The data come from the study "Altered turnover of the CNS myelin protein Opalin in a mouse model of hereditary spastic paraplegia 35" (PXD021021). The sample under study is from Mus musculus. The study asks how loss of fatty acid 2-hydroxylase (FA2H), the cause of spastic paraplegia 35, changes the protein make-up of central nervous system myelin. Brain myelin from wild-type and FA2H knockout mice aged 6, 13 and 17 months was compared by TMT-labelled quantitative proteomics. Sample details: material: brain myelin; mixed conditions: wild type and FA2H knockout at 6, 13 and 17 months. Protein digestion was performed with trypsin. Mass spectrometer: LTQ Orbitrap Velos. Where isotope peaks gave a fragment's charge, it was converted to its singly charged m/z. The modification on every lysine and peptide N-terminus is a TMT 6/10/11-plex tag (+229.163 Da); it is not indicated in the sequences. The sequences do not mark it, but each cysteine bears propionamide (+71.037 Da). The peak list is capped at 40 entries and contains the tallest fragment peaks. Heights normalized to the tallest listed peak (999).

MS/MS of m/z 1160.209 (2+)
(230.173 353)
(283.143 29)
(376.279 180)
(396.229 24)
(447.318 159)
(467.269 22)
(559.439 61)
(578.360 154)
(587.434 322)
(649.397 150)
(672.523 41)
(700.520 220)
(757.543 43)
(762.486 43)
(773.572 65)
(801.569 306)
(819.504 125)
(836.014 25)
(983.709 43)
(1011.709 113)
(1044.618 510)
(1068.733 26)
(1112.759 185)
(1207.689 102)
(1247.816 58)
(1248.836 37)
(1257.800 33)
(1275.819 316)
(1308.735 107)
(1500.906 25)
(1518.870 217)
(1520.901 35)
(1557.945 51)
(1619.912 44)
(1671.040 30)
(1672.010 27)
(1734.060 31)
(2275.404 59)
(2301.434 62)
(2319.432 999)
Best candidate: KLTPITYPQGLAMAK
Confidence in the match: 99%
Modifications: only the fixed ones
Calculated mass: 2318.4004 Da
Intensity explained: 92%
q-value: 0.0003
Source protein: Ras-related C3 botulinum toxin substrate 1 (Rac1, P63001)
Residues: 133-147
Order taken from the database: P4-I5, P8-Q9
Fragment ions:
230.173	tag ion
283.143	internal PQG
376.279	y1
396.229	internal PQGL
447.318	y2
467.269	internal PQGLA
559.439	a1
578.360	y3
587.434	b1
649.397	y4
672.523	a2
700.520	b2
762.486	y5
773.572	a3
801.569	b3
819.504	y6
983.709	a5
1011.709	b5
1044.618	y8
1112.759	b6
1207.689	y9
1257.800	b7-H2O
1275.819	b7
1308.735	y10
1518.870	y12
1557.945	b10
1619.912	y13
1671.040	b11
2319.432	precursor